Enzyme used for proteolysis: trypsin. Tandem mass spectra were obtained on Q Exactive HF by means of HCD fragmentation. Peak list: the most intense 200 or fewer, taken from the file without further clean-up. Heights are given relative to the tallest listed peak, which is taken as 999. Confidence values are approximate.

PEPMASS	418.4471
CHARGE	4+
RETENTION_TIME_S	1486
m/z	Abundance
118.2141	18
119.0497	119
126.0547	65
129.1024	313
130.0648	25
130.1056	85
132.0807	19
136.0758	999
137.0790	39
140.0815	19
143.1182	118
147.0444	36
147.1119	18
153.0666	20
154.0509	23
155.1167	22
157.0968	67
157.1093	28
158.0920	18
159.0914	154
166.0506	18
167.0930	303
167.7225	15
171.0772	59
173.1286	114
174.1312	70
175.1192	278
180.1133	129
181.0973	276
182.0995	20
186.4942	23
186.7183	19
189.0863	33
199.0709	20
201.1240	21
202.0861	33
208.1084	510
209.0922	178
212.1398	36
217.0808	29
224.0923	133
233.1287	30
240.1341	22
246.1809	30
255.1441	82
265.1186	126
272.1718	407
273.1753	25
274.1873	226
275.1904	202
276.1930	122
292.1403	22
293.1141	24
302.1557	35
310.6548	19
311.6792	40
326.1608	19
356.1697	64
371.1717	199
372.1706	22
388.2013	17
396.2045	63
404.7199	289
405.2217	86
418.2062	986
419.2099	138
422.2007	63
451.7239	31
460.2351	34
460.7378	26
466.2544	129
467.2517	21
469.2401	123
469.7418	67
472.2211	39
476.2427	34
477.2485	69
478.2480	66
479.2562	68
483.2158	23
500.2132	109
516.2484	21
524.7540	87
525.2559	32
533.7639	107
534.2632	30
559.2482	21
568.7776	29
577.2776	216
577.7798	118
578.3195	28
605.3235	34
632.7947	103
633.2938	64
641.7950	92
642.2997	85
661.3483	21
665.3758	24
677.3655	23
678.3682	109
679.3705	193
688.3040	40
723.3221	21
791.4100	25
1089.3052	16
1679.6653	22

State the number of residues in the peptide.
It has 12 residues.

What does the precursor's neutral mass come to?
1669.759 Da, obtained as 4 × (m/z − 1.00728).

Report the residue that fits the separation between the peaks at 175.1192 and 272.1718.
With a residue mass of 97.0528, proline (P) matches the gap of 97.0526.

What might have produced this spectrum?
{"QPYESEEWRH[+57.0215]PR": "90%"}

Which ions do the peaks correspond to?
136.0758 Y immonium, 137.0790 Y immonium iso1, 157.1093 y1-H2O, 158.0920 y1-NH3, 159.0914 W immonium, 175.1192 y1, 189.0863 int ES-CO, 199.0709 int ES-H2O, 208.1084 b2-H2O, 209.0922 b2-NH3, 217.0808 int ES, 255.1441 y2-NH3, 265.1186 int YE-CO, 272.1718 y2, 273.1753 y2 iso1, 292.1403 int H[+57.0215]P, 293.1141 int YE, 311.6792 y4^2, 371.1717 b3-H2O, 396.2045 y5-NH3^2, 404.7199 y5^2, 405.2217 y5^2 iso1, 460.2351 y6-H2O^2, 460.7378 y6-H2O^2 iso1, 466.2544 y3, 469.2401 y6^2, 469.7418 y6^2 iso1, 500.2132 b4-H2O, 524.7540 y7-H2O^2, 525.2559 y7-H2O^2 iso1, 533.7639 y7^2, 534.2632 y7^2 iso1, 577.2776 y8^2, 577.7798 y8^2 iso1, 605.3235 y4-NH3, 632.7947 y9-H2O^2, 633.2938 y9-H2O^2 iso1, 641.7950 y9^2, 642.2997 y9^2 iso1, 723.3221 y10^2, 791.4100 y5-NH3

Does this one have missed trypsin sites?
1, after R9.

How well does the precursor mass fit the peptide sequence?
m/z (calc) = 418.4472; error = -0.3 ppm.